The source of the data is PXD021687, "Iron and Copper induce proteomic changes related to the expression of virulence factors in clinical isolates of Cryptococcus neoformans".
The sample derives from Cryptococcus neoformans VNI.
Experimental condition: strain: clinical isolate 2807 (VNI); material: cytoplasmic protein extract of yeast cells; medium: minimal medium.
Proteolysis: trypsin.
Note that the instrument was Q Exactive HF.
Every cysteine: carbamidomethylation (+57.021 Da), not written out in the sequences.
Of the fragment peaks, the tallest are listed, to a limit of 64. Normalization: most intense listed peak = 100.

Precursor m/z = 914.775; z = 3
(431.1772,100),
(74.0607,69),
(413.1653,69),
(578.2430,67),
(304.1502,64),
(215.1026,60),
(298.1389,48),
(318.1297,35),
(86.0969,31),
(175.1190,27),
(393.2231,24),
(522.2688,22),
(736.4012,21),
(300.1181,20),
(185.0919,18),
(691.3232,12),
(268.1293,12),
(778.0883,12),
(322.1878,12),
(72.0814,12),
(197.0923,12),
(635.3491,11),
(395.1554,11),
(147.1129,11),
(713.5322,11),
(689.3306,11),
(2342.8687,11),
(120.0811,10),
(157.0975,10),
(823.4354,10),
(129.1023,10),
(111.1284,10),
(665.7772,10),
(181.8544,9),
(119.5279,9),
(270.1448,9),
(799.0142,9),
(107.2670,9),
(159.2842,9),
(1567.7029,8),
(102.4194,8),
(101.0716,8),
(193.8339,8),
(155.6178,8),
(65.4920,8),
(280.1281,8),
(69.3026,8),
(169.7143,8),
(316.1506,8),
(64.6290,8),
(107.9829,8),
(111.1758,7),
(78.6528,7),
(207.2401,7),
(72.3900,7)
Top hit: (+42.01)-ATTDFLSGHPGHLSEAQQSTLEAFR, probability 0.99
Mods: acetylation on the N-terminus | Formula: C119H180N34O41 | Theoretical neutral mass: 2741.3045 Da | Share of listed intensity explained: 64% | Bonds covered: 12 of 24 | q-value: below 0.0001 | From protein: Sec14 cytosolic factor (CNAG_03153, J9VUW7) | Precursor neutral mass: 2741.303 Da | Residues the ladder does not order: A1-T2, S7-Q18
What each peak is:
* 74.0607 = Imm-T
* 86.0969 = Imm-L/I
* 101.0716 = Imm-Q
* 120.0811 = Imm-F
* 175.1190 = y1
* 197.0923 = b2-H2O
* 215.1026 = b2
* 298.1389 = b3-H2O
* 300.1181 = internal-TTD-H2O
* 316.1506 = b3
* 318.1297 = internal-TTD
* 322.1878 = y2
* 393.2231 = y3
* 413.1653 = b4-H2O
* 431.1772 = b4
* 522.2688 = y4
* 578.2430 = b5
* 635.3491 = y5
* 691.3232 = b6
* 736.4012 = y6
* 823.4354 = y7